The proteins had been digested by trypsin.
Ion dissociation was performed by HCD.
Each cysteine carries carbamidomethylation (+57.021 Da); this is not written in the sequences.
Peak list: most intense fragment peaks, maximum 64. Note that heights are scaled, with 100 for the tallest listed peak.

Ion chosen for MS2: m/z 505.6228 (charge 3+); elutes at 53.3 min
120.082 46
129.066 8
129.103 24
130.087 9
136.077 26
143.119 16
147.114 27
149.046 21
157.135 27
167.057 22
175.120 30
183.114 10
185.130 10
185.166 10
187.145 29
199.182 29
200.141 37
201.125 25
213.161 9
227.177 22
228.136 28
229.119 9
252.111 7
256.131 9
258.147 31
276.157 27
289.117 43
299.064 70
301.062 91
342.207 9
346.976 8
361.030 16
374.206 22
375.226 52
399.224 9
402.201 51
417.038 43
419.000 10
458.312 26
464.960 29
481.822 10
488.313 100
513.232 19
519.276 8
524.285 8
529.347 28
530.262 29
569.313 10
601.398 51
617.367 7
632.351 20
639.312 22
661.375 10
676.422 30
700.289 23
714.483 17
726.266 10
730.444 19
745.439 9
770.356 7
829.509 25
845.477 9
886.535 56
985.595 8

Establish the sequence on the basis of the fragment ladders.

Given a precursor m/z of 505.6228 and a charge of 3+, the neutral mass equals 1513.847 Da.

y series, read from the C-terminus, beginning at water plus a proton (19.018):
y1 147.114: +128.096 = K
y2 276.157: +129.043 = E
y3 375.226: +99.069 = V
y4 488.313: +113.087 = L/I
y5 601.398: +113.085 = L/I
y6 714.483: +113.085 = L/I
y7 829.509: +115.026 = D
y8 886.535: +57.026 = G
y9 985.595: +99.060 = V
MH+ exceeds the last y ion by 529.26, corresponding to a gap, not read here

b ions, from the N-terminus, starting at a proton (1.007):
b(n) 289.117: +288.110 = possibly C(+57.02) + K
b(n) 402.201: +113.084 = L/I
b(n) 530.262: +128.061 = Q

Sequence with mass gaps: <288.110>LQVGDLLLVEK. Leu and Ile weigh the same, so both are written L.

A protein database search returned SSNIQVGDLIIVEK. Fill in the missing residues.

The gap of 288.110 is SSN, calculated 288.107.
The peptide's calculated mass is 1513.835 Da.

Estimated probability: 99%
Interpreted peaks: [(129.103, "y1-H2O"), (130.087, "y1-NH3"), (147.114, "y1"), (258.147, "y2-H2O"), (276.157, "y2"), (289.117, "b3"), (342.207, "DLI internal"), (374.206, "a4"), (375.226, "y3"), (402.201, "b4"), (488.313, "y4"), (513.232, "b5-NH3"), (530.262, "b5"), (601.398, "y5"), (714.483, "y6"), (829.509, "y7"), (886.535, "y8"), (985.595, "y9")]